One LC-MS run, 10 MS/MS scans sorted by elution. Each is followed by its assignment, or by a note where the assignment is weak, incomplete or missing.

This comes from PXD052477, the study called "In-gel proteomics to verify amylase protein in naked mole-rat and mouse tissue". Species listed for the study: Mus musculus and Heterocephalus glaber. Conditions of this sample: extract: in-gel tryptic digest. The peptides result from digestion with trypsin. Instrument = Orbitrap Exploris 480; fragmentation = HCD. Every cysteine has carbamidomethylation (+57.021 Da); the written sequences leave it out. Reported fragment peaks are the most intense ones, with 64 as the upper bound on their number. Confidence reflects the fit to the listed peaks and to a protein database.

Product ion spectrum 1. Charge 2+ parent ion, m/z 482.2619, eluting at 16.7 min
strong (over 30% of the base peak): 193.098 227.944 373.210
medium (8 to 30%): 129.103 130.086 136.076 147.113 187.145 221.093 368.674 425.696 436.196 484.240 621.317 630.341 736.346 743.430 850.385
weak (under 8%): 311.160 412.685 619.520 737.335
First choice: GYLKEPEK - medium
Matched peaks:
193.098	a2
373.210	y3
129.103	y1-H2O
743.430	y6
630.341	y5
484.240	y4-H2O
136.076	immonium Y
147.113	y1
221.093	b2
130.086	y1-NH3

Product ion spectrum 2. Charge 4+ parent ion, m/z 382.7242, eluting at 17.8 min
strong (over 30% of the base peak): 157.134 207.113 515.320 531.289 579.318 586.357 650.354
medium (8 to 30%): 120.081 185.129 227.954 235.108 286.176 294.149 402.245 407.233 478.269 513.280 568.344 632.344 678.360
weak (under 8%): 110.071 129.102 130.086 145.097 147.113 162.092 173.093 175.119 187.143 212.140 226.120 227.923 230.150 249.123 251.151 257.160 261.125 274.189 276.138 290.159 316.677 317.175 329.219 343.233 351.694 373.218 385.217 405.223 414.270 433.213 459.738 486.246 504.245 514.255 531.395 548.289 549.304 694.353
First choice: none found

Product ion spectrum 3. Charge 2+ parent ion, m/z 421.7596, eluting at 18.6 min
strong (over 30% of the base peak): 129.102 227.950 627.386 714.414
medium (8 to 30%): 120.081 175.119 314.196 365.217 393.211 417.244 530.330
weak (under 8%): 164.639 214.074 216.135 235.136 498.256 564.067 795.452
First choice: KSPLLER - fairly high
PTMs: none; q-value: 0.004
Matched peaks:
627.386	y5
714.414	y6
314.196	y5(2+)
417.244	y3
175.119	y1
530.330	y4
216.135	b2

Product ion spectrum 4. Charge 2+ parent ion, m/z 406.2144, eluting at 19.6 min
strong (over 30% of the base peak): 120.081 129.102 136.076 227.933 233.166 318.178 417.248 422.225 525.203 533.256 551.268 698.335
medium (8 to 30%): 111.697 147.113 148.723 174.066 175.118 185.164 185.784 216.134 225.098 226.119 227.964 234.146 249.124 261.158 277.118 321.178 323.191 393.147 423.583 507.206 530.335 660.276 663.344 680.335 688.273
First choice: LFETSSK - high
PTMs: none; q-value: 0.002
Matched peaks:
698.335	y6
551.268	y5
120.081	immonium F
233.166	a2
129.102	y1-H2O
533.256	y5-H2O
422.225	y4
321.178	y3
147.113	y1
277.118	internal FE
234.146	y2
261.158	b2
680.335	y6-H2O
216.134	y2-H2O
249.124	internal FE-CO
Apparently also in the isolation window: SHGQDYLVGNK [z=3] - b2 225.098, y3 318.178, y4 417.248, b5 525.203, y5 530.335, b6 688.273

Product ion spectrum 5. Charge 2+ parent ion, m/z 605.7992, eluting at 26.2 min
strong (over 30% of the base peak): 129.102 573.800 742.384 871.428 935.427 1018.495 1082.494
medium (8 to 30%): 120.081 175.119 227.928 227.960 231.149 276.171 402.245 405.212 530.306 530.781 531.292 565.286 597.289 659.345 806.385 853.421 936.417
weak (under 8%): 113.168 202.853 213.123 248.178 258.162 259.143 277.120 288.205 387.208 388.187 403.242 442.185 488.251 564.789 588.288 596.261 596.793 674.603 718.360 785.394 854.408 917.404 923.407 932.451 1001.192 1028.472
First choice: no peptide assigned

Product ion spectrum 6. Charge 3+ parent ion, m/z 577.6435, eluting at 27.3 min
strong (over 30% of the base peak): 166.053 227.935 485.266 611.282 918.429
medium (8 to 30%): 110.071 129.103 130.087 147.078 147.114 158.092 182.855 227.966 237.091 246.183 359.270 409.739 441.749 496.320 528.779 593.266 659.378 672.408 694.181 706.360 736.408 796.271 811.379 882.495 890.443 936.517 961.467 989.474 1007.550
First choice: none found

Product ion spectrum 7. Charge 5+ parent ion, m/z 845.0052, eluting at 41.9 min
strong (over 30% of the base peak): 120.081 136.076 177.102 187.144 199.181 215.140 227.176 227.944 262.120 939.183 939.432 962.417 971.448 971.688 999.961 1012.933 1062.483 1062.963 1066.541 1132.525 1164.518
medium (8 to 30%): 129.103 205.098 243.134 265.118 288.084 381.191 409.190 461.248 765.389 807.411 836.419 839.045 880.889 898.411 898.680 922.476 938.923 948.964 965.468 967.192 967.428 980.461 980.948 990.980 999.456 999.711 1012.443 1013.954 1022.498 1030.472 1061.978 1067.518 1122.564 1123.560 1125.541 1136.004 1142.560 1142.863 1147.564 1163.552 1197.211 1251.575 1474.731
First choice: no peptide assigned

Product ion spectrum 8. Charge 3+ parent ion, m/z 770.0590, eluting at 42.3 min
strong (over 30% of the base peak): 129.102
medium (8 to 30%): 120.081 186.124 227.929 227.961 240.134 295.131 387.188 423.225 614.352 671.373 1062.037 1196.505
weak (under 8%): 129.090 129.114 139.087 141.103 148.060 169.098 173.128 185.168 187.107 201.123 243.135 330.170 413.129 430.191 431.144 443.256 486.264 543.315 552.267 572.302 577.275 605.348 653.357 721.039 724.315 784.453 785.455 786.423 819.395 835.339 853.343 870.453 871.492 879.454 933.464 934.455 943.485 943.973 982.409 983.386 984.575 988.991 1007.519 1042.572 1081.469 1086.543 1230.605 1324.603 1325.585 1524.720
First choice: unknown

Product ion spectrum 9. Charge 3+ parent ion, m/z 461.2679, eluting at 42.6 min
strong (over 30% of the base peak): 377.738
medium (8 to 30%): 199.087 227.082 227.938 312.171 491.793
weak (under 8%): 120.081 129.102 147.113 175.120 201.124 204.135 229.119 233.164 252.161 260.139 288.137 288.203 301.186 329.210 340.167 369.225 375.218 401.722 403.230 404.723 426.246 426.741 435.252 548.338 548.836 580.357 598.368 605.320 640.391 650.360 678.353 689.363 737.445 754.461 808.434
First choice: no reliable match

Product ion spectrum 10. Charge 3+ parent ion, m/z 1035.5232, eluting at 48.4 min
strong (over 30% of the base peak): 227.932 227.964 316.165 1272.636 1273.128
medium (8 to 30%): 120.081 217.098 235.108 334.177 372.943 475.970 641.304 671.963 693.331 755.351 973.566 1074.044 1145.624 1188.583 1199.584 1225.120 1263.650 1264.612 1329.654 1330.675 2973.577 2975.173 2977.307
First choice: FSVINPATEEIICQVEEGDKADVDKAVK - fairly high
PTMs: only the fixed ones; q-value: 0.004
Matched peaks:
1273.128	b23(2+)
316.165	b3-H2O
1272.636	y23(2+)
235.108	b2
1329.654	y24(2+)
334.177	b3
1188.583	y21(2+)
973.566	y9
217.098	b2-H2O
1264.612	b23-NH3(2+)
1145.624	y11
120.081	immonium F